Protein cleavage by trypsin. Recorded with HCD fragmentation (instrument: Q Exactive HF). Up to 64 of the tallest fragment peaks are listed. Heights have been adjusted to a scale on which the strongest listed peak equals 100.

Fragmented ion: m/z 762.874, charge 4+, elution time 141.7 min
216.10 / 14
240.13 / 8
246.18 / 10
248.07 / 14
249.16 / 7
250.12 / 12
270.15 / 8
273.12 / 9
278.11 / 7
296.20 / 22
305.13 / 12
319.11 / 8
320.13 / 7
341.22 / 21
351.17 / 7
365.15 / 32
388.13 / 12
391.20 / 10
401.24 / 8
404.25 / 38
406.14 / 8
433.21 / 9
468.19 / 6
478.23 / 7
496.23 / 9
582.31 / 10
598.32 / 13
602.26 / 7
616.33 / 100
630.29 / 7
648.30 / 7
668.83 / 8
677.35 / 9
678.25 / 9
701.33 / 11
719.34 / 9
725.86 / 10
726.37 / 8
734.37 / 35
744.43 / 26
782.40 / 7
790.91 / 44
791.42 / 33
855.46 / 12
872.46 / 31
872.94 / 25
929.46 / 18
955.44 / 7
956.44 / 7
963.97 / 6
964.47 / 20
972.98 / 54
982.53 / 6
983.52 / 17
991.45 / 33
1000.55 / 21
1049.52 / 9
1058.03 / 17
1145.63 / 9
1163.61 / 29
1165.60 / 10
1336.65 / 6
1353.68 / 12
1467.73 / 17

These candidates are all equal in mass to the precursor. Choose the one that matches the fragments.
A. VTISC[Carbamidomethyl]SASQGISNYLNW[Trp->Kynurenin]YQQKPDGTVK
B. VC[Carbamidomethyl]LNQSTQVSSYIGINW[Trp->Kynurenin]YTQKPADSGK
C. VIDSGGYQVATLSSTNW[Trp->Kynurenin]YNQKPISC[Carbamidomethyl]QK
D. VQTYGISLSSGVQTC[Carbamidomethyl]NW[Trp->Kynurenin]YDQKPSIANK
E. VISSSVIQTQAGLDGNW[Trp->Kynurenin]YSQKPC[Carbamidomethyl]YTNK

Option: A; peptide: VTISC[Carbamidomethyl]SASQGISNYLNW[Trp->Kynurenin]YQQKPDGTVK. Matching the b and y ions to the spectrum gives 19 for A, 0 for B, 0 for C, 7 for D and 0 for E.

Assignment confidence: highly likely, 90%
Fragment matches:
* 616.33 = y6
* 972.98 = y16²⁺
* 790.91 = y13²⁺
* 404.25 = y4
* 734.37 = y12²⁺
* 991.45 = b10
* 365.15 = internal SNY
* 1163.61 = y10
* 744.43 = y7
* 296.20 = b3-H2O
* 1000.55 = y9
* 964.47 = y16-NH3²⁺
* 929.46 = y15²⁺
* 1467.73 = y12
* 983.52 = y9-NH3
* 1058.03 = y18²⁺
* 248.07 = internal SC[Carbamidomethyl]
* 216.10 = internal SQ
* 598.32 = y6-H2O
* 855.46 = y8-NH3
* 305.13 = internal NW[Trp->Kynurenin]
* 1353.68 = y11
* 250.12 = internal NY-CO
* 701.33 = b7-H2O
* 725.86 = y12-NH3²⁺
* 391.20 = internal NYL
* 246.18 = y2
* 582.31 = y10²⁺
* 719.34 = b7
* 677.35 = y11²⁺
* 1049.52 = y18-NH3²⁺
* 273.12 = internal SQG
* 319.11 = internal C[Carbamidomethyl]SA
* 406.14 = internal SC[Carbamidomethyl]SA
* 668.83 = y11-NH3²⁺
* 401.24 = b4
* 782.40 = y13-NH3²⁺
* 478.23 = internal ISNY
* 278.11 = internal NY
* 648.30 = b6
* 630.29 = b6-H2O
* 1336.65 = y11-NH3
* 982.53 = y9-H2O
* 963.97 = y16-H2O²⁺
* 468.19 = internal NW[Trp->Kynurenin]Y